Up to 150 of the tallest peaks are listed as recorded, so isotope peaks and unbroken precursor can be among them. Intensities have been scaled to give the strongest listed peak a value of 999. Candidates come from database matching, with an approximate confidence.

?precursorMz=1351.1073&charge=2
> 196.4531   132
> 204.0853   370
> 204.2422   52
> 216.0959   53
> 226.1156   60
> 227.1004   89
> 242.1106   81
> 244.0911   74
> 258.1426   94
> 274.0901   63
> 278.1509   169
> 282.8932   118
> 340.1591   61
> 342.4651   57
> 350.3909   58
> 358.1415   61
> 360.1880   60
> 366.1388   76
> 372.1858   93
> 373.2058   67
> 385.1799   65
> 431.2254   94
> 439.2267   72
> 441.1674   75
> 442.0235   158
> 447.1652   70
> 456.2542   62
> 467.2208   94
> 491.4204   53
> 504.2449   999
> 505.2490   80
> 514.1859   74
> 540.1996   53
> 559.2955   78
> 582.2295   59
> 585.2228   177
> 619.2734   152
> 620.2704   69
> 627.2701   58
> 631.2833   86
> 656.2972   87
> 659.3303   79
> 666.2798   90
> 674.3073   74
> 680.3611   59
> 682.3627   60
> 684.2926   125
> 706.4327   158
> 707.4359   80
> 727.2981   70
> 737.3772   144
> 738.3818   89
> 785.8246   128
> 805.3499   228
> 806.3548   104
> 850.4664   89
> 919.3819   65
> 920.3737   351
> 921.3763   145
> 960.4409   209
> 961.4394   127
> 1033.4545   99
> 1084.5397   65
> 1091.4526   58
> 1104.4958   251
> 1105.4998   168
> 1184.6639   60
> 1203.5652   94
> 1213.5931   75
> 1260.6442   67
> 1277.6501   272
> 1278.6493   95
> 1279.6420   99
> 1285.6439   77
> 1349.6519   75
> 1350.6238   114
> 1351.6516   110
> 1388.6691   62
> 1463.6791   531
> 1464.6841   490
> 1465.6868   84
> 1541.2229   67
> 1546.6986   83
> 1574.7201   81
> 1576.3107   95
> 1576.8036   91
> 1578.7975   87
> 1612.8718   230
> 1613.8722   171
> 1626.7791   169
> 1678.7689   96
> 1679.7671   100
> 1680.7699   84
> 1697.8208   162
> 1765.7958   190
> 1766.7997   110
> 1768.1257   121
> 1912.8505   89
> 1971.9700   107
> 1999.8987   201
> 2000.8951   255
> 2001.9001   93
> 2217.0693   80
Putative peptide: GSGEGGSAVSFSSQPYVAIDWDPEMK
Posterior probability: 99%
Calculated monoisotopic mass: 2700.2014 Da; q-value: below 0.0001; Species: Sparus aurata; Measured neutral mass: 2700.200 Da; Residues the ladder does not order: G1-V9, S13-Q14, P15-Y16, P23-E24, M25-K26
Peak annotations:
216.0959	int GSA
244.0911	int GEG
258.1426	int SAV
278.1509	y(2)
358.1415	int PEM
360.1880	int PYV
431.2254	int PYVA
504.2449	y(4)
505.2490	y(4)+i
514.1859	b(7)-H2O
585.2228	b(8)-H2O
619.2734	y(5)
684.2926	b(9)-H2O
805.3499	y(6)
806.3548	y(6)+i
920.3737	y(7)
921.3763	y(7)+i
1033.4545	y(8)
1104.4958	y(9)
1105.4998	y(9)+i
1203.5652	y(10)
1463.6791	y(12)
1464.6841	y(12)+i
1465.6868	y(12)+2i
1574.7201	y(13)-NH3
1678.7689	y(14)
1679.7671	y(14)+i
1680.7699	y(14)+2i
1765.7958	y(15)
1766.7997	y(15)+i
1912.8505	y(16)
1999.8987	y(17)
2000.8951	y(17)+i
2001.9001	y(17)+2i

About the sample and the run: Organism of origin: Sparus aurata. Recorded for this sample: material: skin mucus; treatment: hypoxia. Cleaved with trypsin. For these measurements the instrument was Q Exactive.